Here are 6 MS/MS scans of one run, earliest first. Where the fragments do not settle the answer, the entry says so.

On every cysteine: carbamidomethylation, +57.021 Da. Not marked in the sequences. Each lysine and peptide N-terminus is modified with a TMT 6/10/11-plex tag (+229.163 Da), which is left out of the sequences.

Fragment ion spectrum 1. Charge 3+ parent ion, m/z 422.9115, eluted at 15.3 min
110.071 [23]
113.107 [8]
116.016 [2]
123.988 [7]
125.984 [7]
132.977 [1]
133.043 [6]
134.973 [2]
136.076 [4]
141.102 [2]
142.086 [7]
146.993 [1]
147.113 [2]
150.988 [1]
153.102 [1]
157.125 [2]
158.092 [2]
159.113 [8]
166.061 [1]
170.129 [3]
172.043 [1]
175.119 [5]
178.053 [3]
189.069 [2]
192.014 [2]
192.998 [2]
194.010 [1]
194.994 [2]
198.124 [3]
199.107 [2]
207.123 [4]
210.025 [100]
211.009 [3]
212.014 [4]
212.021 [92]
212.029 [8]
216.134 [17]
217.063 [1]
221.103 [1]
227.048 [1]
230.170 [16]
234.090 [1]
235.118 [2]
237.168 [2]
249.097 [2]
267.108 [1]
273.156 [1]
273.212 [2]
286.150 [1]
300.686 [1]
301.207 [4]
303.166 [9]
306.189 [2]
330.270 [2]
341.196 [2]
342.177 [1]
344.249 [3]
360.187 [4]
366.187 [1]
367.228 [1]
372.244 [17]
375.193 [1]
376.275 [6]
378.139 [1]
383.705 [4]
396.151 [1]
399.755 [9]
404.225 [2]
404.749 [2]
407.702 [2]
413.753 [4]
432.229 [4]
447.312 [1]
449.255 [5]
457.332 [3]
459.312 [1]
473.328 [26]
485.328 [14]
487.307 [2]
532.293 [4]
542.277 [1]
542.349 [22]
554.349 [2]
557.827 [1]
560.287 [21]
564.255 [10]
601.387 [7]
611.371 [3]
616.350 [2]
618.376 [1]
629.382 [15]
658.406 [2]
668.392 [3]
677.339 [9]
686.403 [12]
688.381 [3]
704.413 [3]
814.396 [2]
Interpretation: DSQPHPK (likely, 75%)
Assignments: 473.328 -> y2; 110.071 -> imm H; 560.287 -> b3; 230.170 -> cleaved tag; 376.275 -> y1; 432.229 -> b2; 532.293 -> a3; 237.168 -> y2^2+; 542.277 -> b3-H2O

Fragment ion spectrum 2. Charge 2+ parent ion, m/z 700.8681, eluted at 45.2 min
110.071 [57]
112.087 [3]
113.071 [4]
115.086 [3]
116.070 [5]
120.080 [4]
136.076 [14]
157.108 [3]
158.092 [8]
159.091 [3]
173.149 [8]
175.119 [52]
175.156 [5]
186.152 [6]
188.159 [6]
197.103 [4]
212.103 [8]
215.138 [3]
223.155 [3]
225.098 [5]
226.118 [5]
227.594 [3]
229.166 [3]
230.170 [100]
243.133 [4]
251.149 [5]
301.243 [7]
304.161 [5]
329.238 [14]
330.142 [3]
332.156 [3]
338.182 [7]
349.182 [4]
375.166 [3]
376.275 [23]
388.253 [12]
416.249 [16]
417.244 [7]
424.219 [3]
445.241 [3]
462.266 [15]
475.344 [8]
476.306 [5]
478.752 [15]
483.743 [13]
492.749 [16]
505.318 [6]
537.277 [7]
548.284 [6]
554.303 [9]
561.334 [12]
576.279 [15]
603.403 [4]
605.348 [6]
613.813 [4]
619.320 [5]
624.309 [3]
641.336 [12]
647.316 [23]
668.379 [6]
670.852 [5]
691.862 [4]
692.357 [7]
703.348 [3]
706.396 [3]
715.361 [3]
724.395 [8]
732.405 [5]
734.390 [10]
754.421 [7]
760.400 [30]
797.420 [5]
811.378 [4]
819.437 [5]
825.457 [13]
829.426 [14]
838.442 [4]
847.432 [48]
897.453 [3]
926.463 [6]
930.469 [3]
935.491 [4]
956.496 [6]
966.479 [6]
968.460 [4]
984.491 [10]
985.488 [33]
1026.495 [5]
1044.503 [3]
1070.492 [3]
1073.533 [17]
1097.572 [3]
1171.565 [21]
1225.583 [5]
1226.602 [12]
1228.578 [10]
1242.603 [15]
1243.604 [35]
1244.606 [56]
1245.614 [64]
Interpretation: WCALSHLER (near certain, 99%)
Mods: only the fixed ones
Calculated monoisotopic mass: 1399.7233 Da
Intensity explained: 54%
Residues the ladder does not order: none
Assignments: 230.170 -> cleaved tag; 110.071 -> imm H; 175.119 -> y1; 847.432 -> b5; 985.488 -> y8; 760.400 -> b4; 647.316 -> b3; 416.249 -> b1; 492.749 -> b6^2+; 576.279 -> b2; 829.426 -> b5-H2O; 483.743 -> b6-H2O^2+; 825.457 -> y7; 641.336 -> y5; 388.253 -> a1; 984.491 -> b6; 554.303 -> y4; 158.092 -> y1-NH3; 338.182 -> internal LSH; 692.357 -> precursor-NH3^2+; 417.244 -> y3; 537.277 -> y4-NH3; 754.421 -> y6; 548.284 -> a2; 966.479 -> b6-H2O; 956.496 -> a6; 304.161 -> y2; 619.320 -> a3; 251.149 -> internal HL; 732.405 -> a4; 225.098 -> internal SH; 819.437 -> a5; 613.813 -> b8^2+; 243.133 -> internal LE; 968.460 -> y8-NH3; 691.862 -> precursor-H2O^2+; 197.103 -> internal SH-CO; 1097.572 -> b7; 624.309 -> y5-NH3; 159.091 -> imm W; 157.108 -> y1-H2O; 112.087 -> imm R-NH3; 215.138 -> internal LE-CO; 223.155 -> internal HL-CO

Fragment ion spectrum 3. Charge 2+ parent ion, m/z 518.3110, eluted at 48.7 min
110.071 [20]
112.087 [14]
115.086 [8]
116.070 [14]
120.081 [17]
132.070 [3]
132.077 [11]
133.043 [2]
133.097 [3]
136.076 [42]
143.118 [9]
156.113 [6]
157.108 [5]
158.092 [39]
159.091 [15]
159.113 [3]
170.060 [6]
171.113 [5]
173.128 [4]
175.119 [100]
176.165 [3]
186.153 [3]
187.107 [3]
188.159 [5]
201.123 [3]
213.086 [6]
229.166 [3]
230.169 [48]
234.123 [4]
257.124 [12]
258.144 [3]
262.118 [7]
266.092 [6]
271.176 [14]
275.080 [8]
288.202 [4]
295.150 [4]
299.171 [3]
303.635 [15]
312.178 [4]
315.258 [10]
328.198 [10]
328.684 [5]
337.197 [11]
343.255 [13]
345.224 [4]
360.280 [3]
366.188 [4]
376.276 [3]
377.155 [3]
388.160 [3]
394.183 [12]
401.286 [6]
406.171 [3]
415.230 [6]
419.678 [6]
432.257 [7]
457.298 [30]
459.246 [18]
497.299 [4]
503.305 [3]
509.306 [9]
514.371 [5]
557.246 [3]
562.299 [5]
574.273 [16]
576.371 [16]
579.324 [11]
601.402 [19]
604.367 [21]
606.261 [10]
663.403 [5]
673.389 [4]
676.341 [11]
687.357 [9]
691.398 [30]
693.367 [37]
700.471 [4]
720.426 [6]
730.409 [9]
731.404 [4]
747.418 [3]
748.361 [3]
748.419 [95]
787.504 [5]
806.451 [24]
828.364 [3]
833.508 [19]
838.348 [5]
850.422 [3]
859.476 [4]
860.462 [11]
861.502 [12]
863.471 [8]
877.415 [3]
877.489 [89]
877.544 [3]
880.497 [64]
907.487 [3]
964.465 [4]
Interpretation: LNFSGLR (near certain, 99%)
Mods: only the fixed ones
Calculated monoisotopic mass: 1034.6076 Da
Intensity explained: 52%
Residues the ladder does not order: none
Assignments: 175.119 -> y1; 748.419 -> b5; 230.169 -> cleaved tag; 158.092 -> y1-NH3; 693.367 -> y6; 691.398 -> b4; 457.298 -> b2; 604.367 -> b3; 833.508 -> a6; 120.081 -> imm F; 576.371 -> a3; 112.087 -> imm R-NH3; 271.176 -> y2-NH3; 343.255 -> b1; 861.502 -> b6; 579.324 -> y5; 676.341 -> y6-NH3; 328.198 -> y3-NH3; 315.258 -> a1; 143.118 -> internal GL-CO; 730.409 -> b5-H2O; 509.306 -> precursor-H2O^2+; 432.257 -> y4; 262.118 -> internal NF; 415.230 -> y4-NH3; 720.426 -> a5; 562.299 -> y5-NH3; 663.403 -> a4; 157.108 -> y1-H2O; 171.113 -> internal GL; 234.123 -> internal NF-CO; 345.224 -> y3; 288.202 -> y2; 673.389 -> b4-H2O; 258.144 -> internal SGL; 406.171 -> internal NFSG

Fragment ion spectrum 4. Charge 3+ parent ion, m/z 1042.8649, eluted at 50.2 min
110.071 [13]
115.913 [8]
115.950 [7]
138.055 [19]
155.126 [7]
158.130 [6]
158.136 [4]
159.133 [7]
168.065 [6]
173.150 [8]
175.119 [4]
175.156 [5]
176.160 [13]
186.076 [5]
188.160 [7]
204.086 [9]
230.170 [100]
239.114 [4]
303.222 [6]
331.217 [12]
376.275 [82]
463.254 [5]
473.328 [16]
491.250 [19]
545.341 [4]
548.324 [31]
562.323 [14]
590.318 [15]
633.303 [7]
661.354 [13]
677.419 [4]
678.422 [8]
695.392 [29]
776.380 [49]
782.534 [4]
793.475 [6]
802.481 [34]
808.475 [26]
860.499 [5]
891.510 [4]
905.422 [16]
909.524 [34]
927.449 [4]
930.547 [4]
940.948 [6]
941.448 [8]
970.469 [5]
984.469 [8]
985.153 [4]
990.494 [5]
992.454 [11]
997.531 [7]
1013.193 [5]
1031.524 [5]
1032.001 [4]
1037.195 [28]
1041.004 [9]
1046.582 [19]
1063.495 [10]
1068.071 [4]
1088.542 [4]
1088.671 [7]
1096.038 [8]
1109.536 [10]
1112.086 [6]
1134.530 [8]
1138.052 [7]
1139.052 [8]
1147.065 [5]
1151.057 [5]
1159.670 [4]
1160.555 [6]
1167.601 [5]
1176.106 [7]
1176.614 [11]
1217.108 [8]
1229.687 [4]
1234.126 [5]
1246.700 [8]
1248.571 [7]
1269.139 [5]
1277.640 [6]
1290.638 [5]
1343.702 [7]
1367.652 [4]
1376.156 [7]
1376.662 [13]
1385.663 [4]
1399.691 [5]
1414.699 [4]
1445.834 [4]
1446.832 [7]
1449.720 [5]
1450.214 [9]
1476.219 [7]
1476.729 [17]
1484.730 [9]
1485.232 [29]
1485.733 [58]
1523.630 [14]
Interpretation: TCVADESAANCDKSLHTLFGDK (near certain, 99%)
Mods: only the fixed ones
Calculated monoisotopic mass: 3125.5730 Da
Intensity explained: 62%
Residues the ladder does not order: C11-D12, G20-D21
Assignments: 230.170 -> cleaved tag; 376.275 -> y1; 776.380 -> b5; 909.524 -> y6; 802.481 -> y10^2+; 548.324 -> y3; 695.392 -> y4; 1037.195 -> precursor-NH3^3+; 808.475 -> y5; 1046.582 -> y7; 491.250 -> b2; 905.422 -> b6; 590.318 -> b3; 562.323 -> a3; 1523.630 -> b12; 110.071 -> imm H; 1376.662 -> b21^2+ 13C; 661.354 -> b4; 331.217 -> b1; 1176.614 -> y17^2+ 13C; 992.454 -> b7; 1109.536 -> b16^2+; 1063.495 -> b8; 1041.004 -> b15^2+; 941.448 -> b13^2+ 13C; 984.469 -> b14^2+; 1134.530 -> b9; 1246.700 -> y9; 1248.571 -> b10; 1176.106 -> y17^2+; 1376.156 -> b21^2+; 940.948 -> b13^2+; 303.222 -> a1; 793.475 -> y10-H2O^2+; 1269.139 -> y19^2+; 1151.057 -> b17-H2O^2+; 1167.601 -> y17-NH3^2+; 463.254 -> a2; 1032.001 -> b15-H2O^2+; 1068.071 -> y15^2+; 239.114 -> internal HT; 1367.652 -> b21-NH3^2+; 891.510 -> y6-H2O; 1159.670 -> y8

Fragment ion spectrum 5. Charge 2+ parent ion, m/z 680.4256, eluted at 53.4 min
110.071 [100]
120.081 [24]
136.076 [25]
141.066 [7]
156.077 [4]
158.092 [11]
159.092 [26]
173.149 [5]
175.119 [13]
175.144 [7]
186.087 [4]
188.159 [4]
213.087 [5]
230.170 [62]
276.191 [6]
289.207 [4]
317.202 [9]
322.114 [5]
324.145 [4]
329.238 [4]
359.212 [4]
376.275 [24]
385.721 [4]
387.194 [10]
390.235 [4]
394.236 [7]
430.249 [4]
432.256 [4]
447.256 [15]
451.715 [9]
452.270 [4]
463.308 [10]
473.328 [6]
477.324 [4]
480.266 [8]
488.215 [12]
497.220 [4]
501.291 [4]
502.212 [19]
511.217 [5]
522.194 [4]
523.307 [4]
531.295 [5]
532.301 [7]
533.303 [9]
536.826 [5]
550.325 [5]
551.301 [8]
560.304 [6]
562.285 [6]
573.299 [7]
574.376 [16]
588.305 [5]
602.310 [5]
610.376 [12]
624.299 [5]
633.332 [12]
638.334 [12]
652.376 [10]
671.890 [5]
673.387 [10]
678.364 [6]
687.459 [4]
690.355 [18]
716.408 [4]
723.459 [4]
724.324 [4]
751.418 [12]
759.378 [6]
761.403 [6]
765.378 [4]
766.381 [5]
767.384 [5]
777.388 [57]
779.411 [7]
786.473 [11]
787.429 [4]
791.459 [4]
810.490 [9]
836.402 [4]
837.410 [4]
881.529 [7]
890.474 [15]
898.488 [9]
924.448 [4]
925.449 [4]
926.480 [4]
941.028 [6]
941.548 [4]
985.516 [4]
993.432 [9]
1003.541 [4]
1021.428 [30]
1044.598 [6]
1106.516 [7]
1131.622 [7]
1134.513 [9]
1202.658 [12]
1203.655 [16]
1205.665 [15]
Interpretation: GLCIIPTK (very likely, 90%)
Mods: only the fixed ones
Calculated monoisotopic mass: 1358.8361 Da
Intensity explained: 14%
Residues the ladder does not order: G1-C3
Assignments: 230.170 -> cleaved tag; 376.275 -> y1; 574.376 -> y3; 786.473 -> b5; 673.387 -> b4; 560.304 -> b3; 687.459 -> y4; 477.324 -> y2

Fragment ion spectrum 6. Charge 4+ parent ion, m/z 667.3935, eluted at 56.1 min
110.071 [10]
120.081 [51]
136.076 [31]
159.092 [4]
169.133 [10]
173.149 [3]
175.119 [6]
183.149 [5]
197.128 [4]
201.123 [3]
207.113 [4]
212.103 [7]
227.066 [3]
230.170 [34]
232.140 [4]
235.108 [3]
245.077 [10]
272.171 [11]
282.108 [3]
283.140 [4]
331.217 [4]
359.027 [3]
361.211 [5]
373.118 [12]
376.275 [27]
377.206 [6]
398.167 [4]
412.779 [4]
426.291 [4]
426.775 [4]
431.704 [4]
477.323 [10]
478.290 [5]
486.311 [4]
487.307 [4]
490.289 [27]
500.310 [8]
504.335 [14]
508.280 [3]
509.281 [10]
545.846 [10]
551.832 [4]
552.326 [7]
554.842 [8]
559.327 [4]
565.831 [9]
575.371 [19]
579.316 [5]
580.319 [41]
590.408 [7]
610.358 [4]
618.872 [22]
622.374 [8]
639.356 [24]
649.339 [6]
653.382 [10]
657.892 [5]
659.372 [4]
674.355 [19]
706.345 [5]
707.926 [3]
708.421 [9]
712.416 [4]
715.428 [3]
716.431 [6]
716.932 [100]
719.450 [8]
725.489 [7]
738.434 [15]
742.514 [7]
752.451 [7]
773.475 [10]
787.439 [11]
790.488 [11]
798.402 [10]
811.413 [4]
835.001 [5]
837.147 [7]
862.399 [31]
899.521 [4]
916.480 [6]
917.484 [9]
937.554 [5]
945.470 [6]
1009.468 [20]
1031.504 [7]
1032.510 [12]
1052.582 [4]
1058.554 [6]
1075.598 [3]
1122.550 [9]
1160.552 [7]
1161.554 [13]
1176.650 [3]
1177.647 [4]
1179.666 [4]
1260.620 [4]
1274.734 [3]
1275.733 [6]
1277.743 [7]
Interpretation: KHGAFMLAFDLKDEK (very likely, 90%)
Mods: only the fixed ones
Calculated monoisotopic mass: 2665.5437 Da
Intensity explained: 18%
Residues the ladder does not order: K1-A4, F9-D10, L11-E14
Assignments: 120.081 -> imm F; 230.170 -> cleaved tag; 376.275 -> y1; 110.071 -> imm H; 545.846 -> y5^2+; 565.831 -> b6^2+; 500.310 -> b5^2+; 622.374 -> b7^2+; 657.892 -> b8^2+; 487.307 -> y2-H2O; 426.775 -> b4^2+; 712.416 -> y8^2+
Probable second peptide in the scan: M(ox)IPCDFLIPVQTQHPIRK, 4+, precursor 667.63. Ions: 490.289 -> b2; 742.514 -> y4; 862.399 -> b5; 1009.468 -> b6; 1122.550 -> b7

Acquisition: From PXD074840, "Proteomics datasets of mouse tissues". Sample species: Mus musculus. Recorded for this sample: strain: C57BL/6N; sex: male and female mixed in TMT set. Digest: trypsin. The instrument in this experiment was Orbitrap Exploris 240; ions were fragmented by HCD.